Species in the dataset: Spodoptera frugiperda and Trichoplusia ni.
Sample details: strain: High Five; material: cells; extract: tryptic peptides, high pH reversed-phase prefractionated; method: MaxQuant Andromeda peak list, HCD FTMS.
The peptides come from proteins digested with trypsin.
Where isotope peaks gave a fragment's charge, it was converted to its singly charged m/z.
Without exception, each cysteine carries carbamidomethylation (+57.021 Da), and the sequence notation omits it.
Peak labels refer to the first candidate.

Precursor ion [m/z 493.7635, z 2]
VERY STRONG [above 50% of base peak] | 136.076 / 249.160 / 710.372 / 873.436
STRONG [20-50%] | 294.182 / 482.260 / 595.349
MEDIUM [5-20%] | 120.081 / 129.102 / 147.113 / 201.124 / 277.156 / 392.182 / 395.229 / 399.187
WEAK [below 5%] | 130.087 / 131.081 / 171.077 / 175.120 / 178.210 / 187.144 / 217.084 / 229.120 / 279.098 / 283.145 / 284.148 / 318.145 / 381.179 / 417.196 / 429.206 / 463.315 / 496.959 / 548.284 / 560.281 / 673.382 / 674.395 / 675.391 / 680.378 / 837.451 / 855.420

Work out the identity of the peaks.
m/z 147.113: y1
m/z 294.182: y2
m/z 395.229: y3
m/z 482.260: y4
m/z 595.349: y5
m/z 710.372: y6
m/z 873.436: y7
m/z 277.156: b2
m/z 392.182: b3
m/z 129.102: y1-H2O
m/z 130.087: y1-NH3
m/z 855.420: y7-H2O
m/z 249.160: a2
m/z 201.124: int(IS)
m/z 229.120: int(DI)
m/z 279.098: int(YD)
m/z 417.196: int(DIST)
m/z 120.081: immonium F
m/z 136.076: immonium Y

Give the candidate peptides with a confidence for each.
IYDISTFK (99%)